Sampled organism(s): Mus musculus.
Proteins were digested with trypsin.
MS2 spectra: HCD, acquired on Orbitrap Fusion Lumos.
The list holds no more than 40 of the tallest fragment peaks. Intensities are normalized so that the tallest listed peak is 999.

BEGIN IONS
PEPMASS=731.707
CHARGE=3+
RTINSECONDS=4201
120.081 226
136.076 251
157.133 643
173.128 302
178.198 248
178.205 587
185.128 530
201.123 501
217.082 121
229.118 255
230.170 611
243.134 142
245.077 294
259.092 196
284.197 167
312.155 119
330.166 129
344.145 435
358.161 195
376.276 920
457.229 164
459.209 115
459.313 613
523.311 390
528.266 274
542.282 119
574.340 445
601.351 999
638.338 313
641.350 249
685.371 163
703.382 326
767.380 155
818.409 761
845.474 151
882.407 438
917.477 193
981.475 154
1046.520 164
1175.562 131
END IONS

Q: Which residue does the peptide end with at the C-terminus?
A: K (lysine).

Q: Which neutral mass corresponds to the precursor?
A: The expression (m/z − 1.00728) × 3 evaluates to 2192.099 Da.

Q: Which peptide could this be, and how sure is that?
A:
1. ALVEDIISLEEVDEDM[+15.9949]K[+229.1629]	99%

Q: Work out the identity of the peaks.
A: y1 376.276 | y5-64 818.409 | a2 157.133 | y2-64 459.313 | tag ion 230.170 | b2 185.128 | y3-64 574.340 | y5 882.407 | VED internal 344.145 | y2 523.311 | y4-64 703.382 | y3 638.338 | b5 528.266 | b6 641.350 | EDI internal 358.161 | y6-64 917.477 | b3 284.197 | LVED internal 457.229 | y7-64 1046.520 | y4 767.380 | y6 981.475 | y8-64 1175.562 | SLE internal 330.166 | SLE-18 internal 312.155 | SLEE internal 459.209

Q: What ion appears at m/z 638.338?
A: Peak at m/z 638.338, assigned y3: the last 3 residues (DMK), charge 1+.

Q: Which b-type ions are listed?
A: b2, b3, b5 and b6.

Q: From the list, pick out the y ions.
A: y1, y2, y3, y4, y5 and y6.

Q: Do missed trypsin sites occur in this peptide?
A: None present.